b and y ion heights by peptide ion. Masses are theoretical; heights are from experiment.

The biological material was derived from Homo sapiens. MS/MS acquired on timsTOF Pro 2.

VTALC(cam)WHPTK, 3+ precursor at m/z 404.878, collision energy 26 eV
201.123 : 999 b2
345.213 : 391 y3
414.695 : 874 y6++
482.272 : 516 y4
506.755 : 583 y8++
545.275 : 250 b5
668.352 : 741 y5
828.382 : 558 y6
941.466 : 932 y7
1012.503 : 441 y8

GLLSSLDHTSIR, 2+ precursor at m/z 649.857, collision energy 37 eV
284.197 : 266 b3
371.229 : 233 b4
375.235 : 284 y3
458.261 : 195 b5
476.283 : 151 y4
571.345 : 91 b6
613.342 : 295 y5
686.372 : 270 b7
728.369 : 963 y6
823.431 : 131 b8
841.453 : 784 y7
924.479 : 51 b9
928.485 : 999 y8
1011.511 : 190 b10
1015.517 : 941 y9
1128.601 : 357 y10
1241.685 : 100 y11

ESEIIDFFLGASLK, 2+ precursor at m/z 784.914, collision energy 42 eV
217.082 : 373 b2
346.124 : 999 b3
347.229 : 527 y3
418.266 : 270 y4
459.209 : 982 b4
475.287 : 750 y5
572.293 : 232 b5
588.372 : 939 y6
687.320 : 141 b6
735.440 : 935 y7
834.388 : 291 b7
882.508 : 686 y8
981.456 : 56 b8
997.535 : 965 y9
1110.619 : 849 y10
1223.703 : 257 y11
1352.746 : 249 y12

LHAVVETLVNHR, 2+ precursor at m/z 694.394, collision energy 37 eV
251.150 : 522 b2
322.187 : 328 b3
421.256 : 783 b4
520.324 : 455 b5
525.289 : 656 y4
638.373 : 440 y5
649.367 : 626 b6
739.421 : 395 y6
868.464 : 999 y7
967.532 : 485 y8
1066.600 : 507 y9
1137.637 : 447 y10

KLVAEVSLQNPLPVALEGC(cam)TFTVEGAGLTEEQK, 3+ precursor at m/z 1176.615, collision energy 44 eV
275.171 : 759 y2
404.214 : 622 y3
533.257 : 383 y4
541.334 : 520 b5
580.793 : 588 y11++
590.340 : 602 b11++
634.304 : 534 y5
640.403 : 452 b6
646.882 : 732 b12++
704.851 : 616 y13++
727.435 : 417 b7
744.943 : 616 b14++
747.388 : 630 y6
755.375 : 581 y14++
780.461 : 931 b15++
804.410 : 841 y7
835.391 : 445 y15++
837.003 : 356 b16++
840.519 : 753 b8
863.901 : 459 y16++
875.447 : 465 y8
901.525 : 664 b17++
930.035 : 527 b18++
932.468 : 513 y9
968.578 : 157 b9
1010.051 : 500 b19++
1020.483 : 664 y19++
1060.575 : 903 b20++
1061.511 : 999 y10
1082.620 : 630 b10
1118.544 : 513 y21++
1134.109 : 240 b21++
1160.579 : 308 y11
1179.673 : 192 b11
1184.633 : 719 b22++
1223.612 : 465 y23++
1234.167 : 205 b23++
1261.627 : 725 y12
1280.634 : 424 y24++
1292.757 : 520 b12
1298.688 : 342 b24++
1327.199 : 417 b25++
1344.663 : 643 y25++
1362.718 : 540 b26++
1389.810 : 308 b13
1408.695 : 171 y13
1444.721 : 691 y27++
1447.770 : 568 b28++
1488.878 : 445 b14
1498.294 : 404 b29++
1558.776 : 294 y29++
1559.916 : 561 b15
1669.774 : 424 y15
1691.366 : 260 b32++

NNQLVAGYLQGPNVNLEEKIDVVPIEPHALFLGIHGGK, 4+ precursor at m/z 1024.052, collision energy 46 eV
229.093 : 384 b2
341.206 : 274 y7++
357.152 : 903 b3
470.236 : 514 b4
568.320 : 245 y6
569.304 : 999 b5
623.856 : 341 y12++
640.341 : 355 b6
681.404 : 341 y7
697.363 : 394 b7
793.446 : 504 y15++
828.473 : 230 y8
842.980 : 149 y16++
860.426 : 331 b8
941.557 : 221 y9
973.510 : 250 b9
1070.618 : 375 y20++
1135.139 : 360 y21++
1158.590 : 192 b11
1246.705 : 43 y12
1255.643 : 351 b12
1313.224 : 418 y24++
1369.686 : 43 b13